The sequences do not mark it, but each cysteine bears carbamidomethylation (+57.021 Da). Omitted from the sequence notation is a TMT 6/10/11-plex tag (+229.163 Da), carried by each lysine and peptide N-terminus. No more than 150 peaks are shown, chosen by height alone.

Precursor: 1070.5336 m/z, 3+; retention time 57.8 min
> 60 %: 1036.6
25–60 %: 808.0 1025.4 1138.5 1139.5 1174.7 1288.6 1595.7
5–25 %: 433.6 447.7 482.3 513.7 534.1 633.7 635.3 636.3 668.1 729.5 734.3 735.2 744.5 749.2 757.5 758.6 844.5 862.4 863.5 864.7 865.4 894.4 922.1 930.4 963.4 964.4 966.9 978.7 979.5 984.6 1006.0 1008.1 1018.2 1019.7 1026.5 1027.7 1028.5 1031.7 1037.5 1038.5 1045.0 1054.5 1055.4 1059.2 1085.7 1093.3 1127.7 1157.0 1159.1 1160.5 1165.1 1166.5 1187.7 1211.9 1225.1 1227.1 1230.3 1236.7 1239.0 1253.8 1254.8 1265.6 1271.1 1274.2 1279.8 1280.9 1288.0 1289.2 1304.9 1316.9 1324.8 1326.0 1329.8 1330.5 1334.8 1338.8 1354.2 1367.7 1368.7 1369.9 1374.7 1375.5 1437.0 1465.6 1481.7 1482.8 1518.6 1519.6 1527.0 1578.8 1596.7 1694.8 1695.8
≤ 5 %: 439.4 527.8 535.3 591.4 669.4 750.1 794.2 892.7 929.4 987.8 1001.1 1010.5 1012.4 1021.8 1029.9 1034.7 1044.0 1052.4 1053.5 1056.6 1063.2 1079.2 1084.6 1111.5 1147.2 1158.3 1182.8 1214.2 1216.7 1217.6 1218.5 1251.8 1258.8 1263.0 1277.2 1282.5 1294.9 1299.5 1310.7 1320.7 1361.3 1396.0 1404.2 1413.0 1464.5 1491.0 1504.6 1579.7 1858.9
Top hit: RQATAHCPNSYVNNNDIYQVTPVYR 0.99
Elemental formula: C136[13C]4H214N41[15N]O43S
Matched intensity: 48%
Bonds covered: 18 of 24
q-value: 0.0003
Peak assignments:
- b6++, 447.7
- y4, 534.1
- y4 M+1, 535.3
- y5, 635.3
- y5 M+1, 636.3
- y6, 734.3
- y6 M+1, 735.2
- b5, 757.5
- b11++, 758.6
- b12++, 808.0
- y7-H2O, 844.5
- y7, 862.4
- y7 M+1, 863.5
- b13++, 864.7
- b6, 894.4
- b14++, 922.1
- y15++, 929.4
- b15++, 979.5
- y8, 1025.4
- b16++, 1036.6
- b7, 1054.5
- b17++, 1093.3
- y9, 1138.5
- y9 M+1, 1139.5
- b18++, 1174.7
- y20++, 1227.1
- b19++, 1239.0
- b9, 1265.6
- b20++, 1288.6
- b21-H2O++, 1329.8
- b21++, 1338.8
- y11, 1367.7
- y11 M+1, 1368.7
- b23++, 1437.0
- y12, 1481.7
- y12 M+1, 1482.8
- b24++, 1518.6
- y13, 1595.7
- y14, 1694.8
- y14 M+1, 1695.8

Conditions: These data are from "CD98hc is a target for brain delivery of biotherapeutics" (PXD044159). This one is from Homo sapiens. Digestion enzyme: trypsin. Data were collected with CID fragmentation on Orbitrap Fusion. Fragment masses are of low resolution, good to about 0.5 m/z.